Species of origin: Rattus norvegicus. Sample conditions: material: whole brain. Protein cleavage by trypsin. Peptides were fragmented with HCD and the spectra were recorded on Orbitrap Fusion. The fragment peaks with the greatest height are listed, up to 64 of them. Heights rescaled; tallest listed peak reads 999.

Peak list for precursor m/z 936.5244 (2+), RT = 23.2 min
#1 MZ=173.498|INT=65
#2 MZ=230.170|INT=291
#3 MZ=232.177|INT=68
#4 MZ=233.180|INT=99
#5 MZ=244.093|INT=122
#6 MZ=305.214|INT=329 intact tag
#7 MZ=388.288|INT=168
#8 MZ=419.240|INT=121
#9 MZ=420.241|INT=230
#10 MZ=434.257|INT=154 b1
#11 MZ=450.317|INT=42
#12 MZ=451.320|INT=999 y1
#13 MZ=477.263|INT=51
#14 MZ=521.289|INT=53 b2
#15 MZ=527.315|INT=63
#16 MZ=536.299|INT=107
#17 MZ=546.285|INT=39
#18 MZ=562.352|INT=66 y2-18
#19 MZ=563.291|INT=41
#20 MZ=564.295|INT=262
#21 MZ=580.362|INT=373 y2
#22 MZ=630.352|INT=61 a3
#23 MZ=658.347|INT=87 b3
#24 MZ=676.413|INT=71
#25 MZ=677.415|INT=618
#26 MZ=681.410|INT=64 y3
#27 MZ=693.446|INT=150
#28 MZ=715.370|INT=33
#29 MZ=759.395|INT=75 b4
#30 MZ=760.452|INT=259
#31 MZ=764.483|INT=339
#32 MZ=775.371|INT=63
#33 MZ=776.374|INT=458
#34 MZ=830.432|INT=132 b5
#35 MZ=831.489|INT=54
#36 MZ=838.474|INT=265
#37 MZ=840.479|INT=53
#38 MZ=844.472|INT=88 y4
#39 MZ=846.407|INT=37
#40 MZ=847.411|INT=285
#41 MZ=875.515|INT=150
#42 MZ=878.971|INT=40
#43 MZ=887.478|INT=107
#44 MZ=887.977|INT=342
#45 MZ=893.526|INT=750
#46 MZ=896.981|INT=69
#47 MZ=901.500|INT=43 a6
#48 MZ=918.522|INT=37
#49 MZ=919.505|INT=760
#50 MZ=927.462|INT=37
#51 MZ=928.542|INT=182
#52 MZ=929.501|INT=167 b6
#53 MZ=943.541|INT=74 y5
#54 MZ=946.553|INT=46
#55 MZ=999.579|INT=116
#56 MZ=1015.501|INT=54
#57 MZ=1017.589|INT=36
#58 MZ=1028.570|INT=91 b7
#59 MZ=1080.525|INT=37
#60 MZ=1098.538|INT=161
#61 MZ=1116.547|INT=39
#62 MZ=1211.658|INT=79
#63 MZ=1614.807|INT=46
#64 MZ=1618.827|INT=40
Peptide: (tmtpro)-ESHTAVVYTEK(tmtpro)
Confidence in the match: near certain
Modifications: a TMTpro tag on the N-terminus and a TMTpro tag on K11; Chemical formula: C71[13C]14H136N16[15N]4O26; Monoisotopic mass: 1871.0286 Da; Precursor mass error: +3.0 ppm; Bond coverage: 10 of 10; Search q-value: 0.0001; From protein: Host cell factor 1 (Hcfc1, D3ZN95); Position in protein: 201-211; Neutral mass: 1871.034 Da